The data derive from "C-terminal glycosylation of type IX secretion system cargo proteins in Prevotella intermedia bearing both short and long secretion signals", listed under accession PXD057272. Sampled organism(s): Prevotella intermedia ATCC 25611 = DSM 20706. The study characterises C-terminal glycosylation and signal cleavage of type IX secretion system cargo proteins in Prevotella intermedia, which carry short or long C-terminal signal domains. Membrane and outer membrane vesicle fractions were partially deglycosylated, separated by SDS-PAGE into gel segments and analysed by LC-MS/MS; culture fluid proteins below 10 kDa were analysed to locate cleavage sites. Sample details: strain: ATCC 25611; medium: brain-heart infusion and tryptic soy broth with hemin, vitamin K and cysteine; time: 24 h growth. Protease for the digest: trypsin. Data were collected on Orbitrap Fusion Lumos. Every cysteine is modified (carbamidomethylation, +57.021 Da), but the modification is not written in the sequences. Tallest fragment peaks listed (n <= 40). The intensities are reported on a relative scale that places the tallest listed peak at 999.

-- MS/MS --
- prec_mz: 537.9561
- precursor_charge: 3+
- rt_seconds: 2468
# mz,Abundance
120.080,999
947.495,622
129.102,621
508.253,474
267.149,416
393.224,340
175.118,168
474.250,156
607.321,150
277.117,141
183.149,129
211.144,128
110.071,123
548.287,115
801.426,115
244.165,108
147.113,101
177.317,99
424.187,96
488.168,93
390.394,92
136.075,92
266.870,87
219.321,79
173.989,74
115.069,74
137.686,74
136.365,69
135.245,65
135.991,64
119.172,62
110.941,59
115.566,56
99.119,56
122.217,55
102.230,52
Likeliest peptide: FFELKPAATVDAFR
Certainty: high
Could also be: none
PTMs: none
Formula: C77H114N18O20
Cleavages seen: 6 of 13
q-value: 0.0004
Precursor neutral mass: 1610.846 Da
Order taken from the database: F1-E3, L4-K5, P6-T9, A12-F13
Explained peaks: 175.118 -> y1 | 393.224 -> y3 | 508.253 -> y4 | 607.321 -> y5 | 947.495 -> y9 | 474.250 -> y9^2 | 424.187 -> b3 | 267.149 -> a2 | 277.117 -> internal-FE | 120.080 -> Imm-F